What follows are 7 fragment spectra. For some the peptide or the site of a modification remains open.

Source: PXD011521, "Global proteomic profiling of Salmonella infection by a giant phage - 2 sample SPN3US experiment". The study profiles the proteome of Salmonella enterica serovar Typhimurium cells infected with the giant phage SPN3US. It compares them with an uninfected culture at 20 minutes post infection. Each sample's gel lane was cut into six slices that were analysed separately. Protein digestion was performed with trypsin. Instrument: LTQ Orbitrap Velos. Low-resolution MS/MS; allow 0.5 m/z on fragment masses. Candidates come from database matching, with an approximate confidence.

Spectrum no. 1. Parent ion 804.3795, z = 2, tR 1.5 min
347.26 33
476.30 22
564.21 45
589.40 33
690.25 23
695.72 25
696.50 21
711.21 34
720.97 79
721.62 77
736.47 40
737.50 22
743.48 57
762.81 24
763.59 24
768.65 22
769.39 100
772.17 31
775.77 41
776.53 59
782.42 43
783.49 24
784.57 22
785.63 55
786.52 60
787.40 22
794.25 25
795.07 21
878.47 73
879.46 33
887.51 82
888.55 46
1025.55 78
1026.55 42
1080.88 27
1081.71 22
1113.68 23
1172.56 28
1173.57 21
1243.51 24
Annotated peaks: 347.26 -> y3+ +SLK, 476.30 -> y4+ +E, 589.40 -> y5+ +L, 736.47 -> y6+ +M[+15.9949], 878.47 -> y8+ +AA, 1025.55 -> y9+ +F, 695.72 -> y12++ +FSM, 564.21 -> b5-H2O+, 1243.51 -> y11+ or b11-NH3+, 737.50 -> y6+ M+1, 879.46 -> y8+ M+1, 1026.55 -> y9+ M+1
Ranking:
1. ESFSMFAAM[+15.9949]LESLK at M+1 - very high
Modifications: oxidation on M9

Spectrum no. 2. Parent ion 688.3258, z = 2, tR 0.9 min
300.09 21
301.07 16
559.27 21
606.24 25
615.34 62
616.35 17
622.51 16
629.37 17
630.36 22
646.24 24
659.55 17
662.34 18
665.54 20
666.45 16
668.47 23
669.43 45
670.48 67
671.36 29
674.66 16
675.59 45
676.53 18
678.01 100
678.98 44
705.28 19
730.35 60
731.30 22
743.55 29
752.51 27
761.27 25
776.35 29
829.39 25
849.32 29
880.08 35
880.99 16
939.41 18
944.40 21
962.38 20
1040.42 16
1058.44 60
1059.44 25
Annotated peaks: 615.34 -> y5+, 730.35 -> y6+ +D, 829.39 -> y7+ +V, 944.40 -> y8+ +D, 1058.44 -> y9+ +N, 646.24 -> b5+, 761.27 -> b6+ +D, 1040.42 -> y9-H2O+, 300.09 -> b2-H2O+, 616.35 -> y5+ M+1, 731.30 -> y6+ M+1, 1059.44 -> y9+ M+1
Ranking:
1. [+42.0106]-FQNDVDPIETR - low

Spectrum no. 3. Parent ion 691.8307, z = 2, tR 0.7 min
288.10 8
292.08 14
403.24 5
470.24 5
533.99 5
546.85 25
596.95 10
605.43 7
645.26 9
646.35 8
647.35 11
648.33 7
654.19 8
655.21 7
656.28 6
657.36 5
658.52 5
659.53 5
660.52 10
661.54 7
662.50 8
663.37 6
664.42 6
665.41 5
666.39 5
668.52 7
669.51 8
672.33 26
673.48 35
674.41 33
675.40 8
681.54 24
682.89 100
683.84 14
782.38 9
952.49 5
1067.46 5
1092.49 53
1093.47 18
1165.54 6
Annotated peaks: 645.26 -> y6+, 782.38 -> y7+ +H, 952.49 -> y9+ +GL, 1067.46 -> y10+ +D, 1165.54 -> b10+, 470.24 -> b4-H2O+, 288.10 -> a2+, 403.24 -> a3+, 682.89 -> precursor-H2O++
Ranking:
1. [+42.0106]-WSDGLHQAVEAK - very low

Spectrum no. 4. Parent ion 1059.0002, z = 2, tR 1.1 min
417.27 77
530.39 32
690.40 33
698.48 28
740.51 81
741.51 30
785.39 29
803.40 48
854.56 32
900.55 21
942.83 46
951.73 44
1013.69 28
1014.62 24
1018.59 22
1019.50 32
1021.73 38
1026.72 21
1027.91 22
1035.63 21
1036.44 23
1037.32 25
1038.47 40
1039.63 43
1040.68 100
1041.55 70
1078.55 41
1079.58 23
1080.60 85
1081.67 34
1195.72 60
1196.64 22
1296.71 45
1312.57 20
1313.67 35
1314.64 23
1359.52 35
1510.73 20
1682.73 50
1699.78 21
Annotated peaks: 530.39 -> y4+, 740.51 -> y6+ +PI, 1039.63 -> y9+ +P[+15.9949]DA, 1314.64 -> y11+ +C[+57.0215]D, 690.40 -> b7+, 803.40 -> b8+ +L, 1078.55 -> b10+ +C[+57.0215]D, 1510.73 -> y13-H2O+, 785.39 -> b8-H2O+, 417.27 -> y3+ or b4+, 741.51 -> y6+ M+1, 1079.58 -> b10+ M+1
Ranking:
1. DVTTGDTLC[+57.0215]DP[+15.9949]DAPIILER - low

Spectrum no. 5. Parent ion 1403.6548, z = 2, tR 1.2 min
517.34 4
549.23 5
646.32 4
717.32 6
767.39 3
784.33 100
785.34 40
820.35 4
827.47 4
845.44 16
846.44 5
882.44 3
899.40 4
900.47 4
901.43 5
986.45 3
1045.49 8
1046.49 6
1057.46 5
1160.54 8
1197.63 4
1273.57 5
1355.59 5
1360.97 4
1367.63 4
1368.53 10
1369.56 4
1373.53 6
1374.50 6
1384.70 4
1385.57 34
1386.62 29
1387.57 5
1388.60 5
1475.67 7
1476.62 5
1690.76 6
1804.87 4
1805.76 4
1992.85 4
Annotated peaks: 517.34 -> y4+, 646.32 -> y5+ +E, 717.32 -> y6+ +A, 845.44 -> y7+ +Q, 1045.49 -> y9+ +SI, 1160.54 -> y10+ +D, 1273.57 -> y11+ +L, 1388.60 -> y12+ +D, 1475.67 -> y13+ +S, 1690.76 -> y15+ +SQ, 1197.63 -> y22++, 900.47 -> b9+, 827.47 -> y7-H2O+, 882.44 -> b9-H2O+, 846.44 -> y7+ M+1, 1046.49 -> y9+ M+1, 1476.62 -> y13+ M+1
Ranking:
1. ELAVQSANSTN[+0.9840]SQSDLDSIQAEITQR - very low
2. ELAVQSAN[+0.9840]STNSQSDLDSIQAEITQR - very low
3. ELAVQ[+0.9840]SANSTNSQSDLDSIQAEITQR - very low
4. ELAVQSANSTNSQ[+0.9840]SDLDSIQAEITQR - very low

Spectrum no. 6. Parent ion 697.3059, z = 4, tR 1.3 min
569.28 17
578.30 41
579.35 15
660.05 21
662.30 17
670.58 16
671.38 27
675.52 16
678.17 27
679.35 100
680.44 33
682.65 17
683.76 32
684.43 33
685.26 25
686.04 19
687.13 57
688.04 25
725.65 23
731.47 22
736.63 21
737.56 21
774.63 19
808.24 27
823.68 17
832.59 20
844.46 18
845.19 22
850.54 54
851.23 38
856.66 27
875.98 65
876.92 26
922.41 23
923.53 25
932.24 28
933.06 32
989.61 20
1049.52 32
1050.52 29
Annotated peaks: 578.30 -> y5+, 679.35 -> y6+ +T, 808.24 -> y7+ +E, 922.41 -> y8+ +N, 725.65 -> y12++, 832.59 -> y14++ +TL, 856.66 -> y21+++, 875.98 -> b14++, 989.61 -> b16++ +LN, 662.30 -> y6-NH3+, 923.53 -> b15-H2O++, 579.35 -> y5+ M+1, 680.44 -> y6+ M+1
Ranking:
1. SMDLEQEC[+57.0215]ETLREELNETNSETK at M+1 - high
Modifications: carbamidomethylation on C8

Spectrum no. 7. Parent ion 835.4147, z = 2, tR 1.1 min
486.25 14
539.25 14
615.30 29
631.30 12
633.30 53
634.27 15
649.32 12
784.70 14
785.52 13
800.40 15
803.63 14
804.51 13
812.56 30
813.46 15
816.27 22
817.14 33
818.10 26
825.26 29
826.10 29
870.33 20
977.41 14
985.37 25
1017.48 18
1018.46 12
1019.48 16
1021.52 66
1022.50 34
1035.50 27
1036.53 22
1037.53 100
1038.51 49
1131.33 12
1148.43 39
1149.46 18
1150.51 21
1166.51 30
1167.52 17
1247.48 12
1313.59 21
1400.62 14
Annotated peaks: 1037.53 -> y9+, 1166.51 -> y10+ +E, 1313.59 -> y11+ +F, 1400.62 -> y12+ +S, 633.30 -> b6+, 1019.48 -> y9-H2O+, 486.25 -> b5-H2O+, 615.30 -> b6-H2O+, 634.27 -> b6+ M+1, 1038.51 -> y9+ M+1, 1167.52 -> y10+ M+1
Ranking:
1. TPASFEP[+15.9949]SIDYVVTK - very low